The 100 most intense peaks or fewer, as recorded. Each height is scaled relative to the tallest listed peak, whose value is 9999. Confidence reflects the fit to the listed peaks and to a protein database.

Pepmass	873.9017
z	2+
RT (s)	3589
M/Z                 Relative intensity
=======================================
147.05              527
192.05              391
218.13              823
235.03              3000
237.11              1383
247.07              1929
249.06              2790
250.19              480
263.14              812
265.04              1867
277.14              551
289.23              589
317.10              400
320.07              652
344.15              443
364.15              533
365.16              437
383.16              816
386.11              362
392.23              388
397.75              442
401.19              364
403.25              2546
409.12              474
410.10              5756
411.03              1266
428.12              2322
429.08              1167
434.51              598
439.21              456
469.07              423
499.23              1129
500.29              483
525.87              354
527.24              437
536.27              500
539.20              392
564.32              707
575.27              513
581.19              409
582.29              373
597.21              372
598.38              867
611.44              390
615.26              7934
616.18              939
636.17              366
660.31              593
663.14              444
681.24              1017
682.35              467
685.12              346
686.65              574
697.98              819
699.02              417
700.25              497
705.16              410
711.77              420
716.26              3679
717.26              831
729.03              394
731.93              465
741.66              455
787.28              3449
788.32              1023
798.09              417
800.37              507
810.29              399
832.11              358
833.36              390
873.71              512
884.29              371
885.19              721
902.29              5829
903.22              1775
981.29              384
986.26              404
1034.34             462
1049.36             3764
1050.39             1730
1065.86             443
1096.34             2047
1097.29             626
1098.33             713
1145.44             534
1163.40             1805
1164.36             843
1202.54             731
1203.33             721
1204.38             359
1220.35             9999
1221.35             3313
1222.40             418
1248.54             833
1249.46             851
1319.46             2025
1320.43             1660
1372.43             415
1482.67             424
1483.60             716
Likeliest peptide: YTYVGNFDATPDNAAK
Estimated probability: 99%
Alternative assignments: none close
Mods: none
Error: -0.5 ppm
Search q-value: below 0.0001
Taxon: Filifactor alocis
Order taken from the database: Y1-T2, P11-D12, N13-A14
Fragment matches: 147.05 y1 | 218.13 y2 | 237.11 a2 | 247.07 b2-H2O | 265.04 b2 | 386.11 y4-NH3 | 403.25 y4 | 410.10 b3-H2O | 411.03 b3-H2O isotope | 428.12 b3 | 499.23 a4 | 527.24 b4 | 597.21 y6-H2O | 615.26 y6 | 616.18 y6 isotope | 660.31 y13 2+ | 681.24 b6-NH3 | 682.35 b6-NH3 isotope | 716.26 y7 | 717.26 y7 isotope | 787.28 y8 | 788.32 y8 isotope | 884.29 y9-H2O | 885.19 y9-NH3 | 902.29 y9 | 903.22 y9 isotope | 1049.36 y10 | 1050.39 y10 isotope | 1145.44 y11-H2O | 1163.40 y11 | 1164.36 y11 isotope | 1220.35 y12 | 1221.35 y12 isotope | 1319.46 y13 | 1320.43 y13 isotope | 1482.67 y14

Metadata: The origin of the sample is Filifactor alocis. Experimental condition: material: cells; medium: fastidious anaerobe agar; time: 3 days; extract: tryptic digest (PreOmics iST). Cleaved with trypsin. Fragmentation by HCD; spectra measured on Orbitrap Fusion. Low-resolution MS/MS; allow 0.5 m/z on fragment masses.